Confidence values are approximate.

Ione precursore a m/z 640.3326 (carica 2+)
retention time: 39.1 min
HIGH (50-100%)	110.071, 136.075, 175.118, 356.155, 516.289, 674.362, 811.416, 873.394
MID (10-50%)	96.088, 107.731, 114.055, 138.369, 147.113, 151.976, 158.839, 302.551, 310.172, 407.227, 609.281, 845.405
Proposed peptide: (+42.01)-ANQLHSAPPFR
Match confidence: very high
Modified residues: acetylation on the N-terminus
Formula: C57H86N18O16
Monoisotopic mass: 1278.6469 Da
Cleavages seen: 6 of 10
Observed mass: 1278.651 Da
Fragment ions:
110.071 immonium H
114.055 b1
175.118 y1
356.155 b3
516.289 y4
674.362 y6
811.416 y7

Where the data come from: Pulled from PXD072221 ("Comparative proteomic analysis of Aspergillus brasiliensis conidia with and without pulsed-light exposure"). Origin (species): Aspergillus brasiliensis CBS 101740. Experimental condition: strain: CBS 101740; material: conidia; treatment: pulsed light; dose: 1.24 J/cm2. The peptides result from digestion with trypsin. These spectra were measured on Q Exactive HF.